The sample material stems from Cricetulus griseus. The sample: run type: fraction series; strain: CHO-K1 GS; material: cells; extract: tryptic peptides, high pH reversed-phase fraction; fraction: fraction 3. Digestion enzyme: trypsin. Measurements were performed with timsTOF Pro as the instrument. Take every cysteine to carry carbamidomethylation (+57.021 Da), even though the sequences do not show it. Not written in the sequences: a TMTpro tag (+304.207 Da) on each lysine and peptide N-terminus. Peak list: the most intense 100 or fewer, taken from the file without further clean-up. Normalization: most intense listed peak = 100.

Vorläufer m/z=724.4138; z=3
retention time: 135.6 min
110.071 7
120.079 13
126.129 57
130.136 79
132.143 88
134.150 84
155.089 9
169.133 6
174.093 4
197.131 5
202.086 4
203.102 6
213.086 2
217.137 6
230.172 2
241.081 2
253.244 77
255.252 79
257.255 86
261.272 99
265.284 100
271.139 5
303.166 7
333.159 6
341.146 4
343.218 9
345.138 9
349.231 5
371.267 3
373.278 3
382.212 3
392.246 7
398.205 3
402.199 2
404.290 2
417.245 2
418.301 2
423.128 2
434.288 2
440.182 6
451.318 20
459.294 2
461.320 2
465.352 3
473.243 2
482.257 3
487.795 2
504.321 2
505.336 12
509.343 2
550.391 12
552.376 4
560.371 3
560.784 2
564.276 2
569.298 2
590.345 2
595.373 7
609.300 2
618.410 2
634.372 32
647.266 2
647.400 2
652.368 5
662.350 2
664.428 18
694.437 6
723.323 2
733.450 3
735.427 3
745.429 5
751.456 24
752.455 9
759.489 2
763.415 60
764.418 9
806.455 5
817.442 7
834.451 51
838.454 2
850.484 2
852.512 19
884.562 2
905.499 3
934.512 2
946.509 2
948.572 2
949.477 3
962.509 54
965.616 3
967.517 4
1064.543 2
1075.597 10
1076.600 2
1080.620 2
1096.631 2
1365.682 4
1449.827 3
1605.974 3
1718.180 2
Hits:
- SLEEAQLMLTSNVK	near certain, 99%
Chemical formula: C82[13C]14H165N19[15N]4O30S
Theoretical neutral mass: 2170.2165 Da
Explained intensity: 49%
Backbone bonds with an ion: 12 of 13
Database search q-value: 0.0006
Neutral mass: 2170.220 Da
Residues the ladder does not order: M8-L9
Assigned peaks: 126.129 reporter, 130.136 reporter, 132.143 reporter, 134.150 reporter, 392.246 b1, 402.199 internal-TSNV, 434.288 y1-17, 451.318 y1, 505.336 b2, 550.391 y2, 634.372 b3, 647.400 y3-17, 664.428 y3, 733.450 y4-18, 751.456 y4, 752.455 y4 iso1, 763.415 b4, 764.418 b4 iso1, 806.455 a5, 834.451 b5, 852.512 y5, 934.512 a6, 948.572 y6-17, 962.509 b6, 1075.597 b7, 1076.600 b7 iso1, 1096.631 y7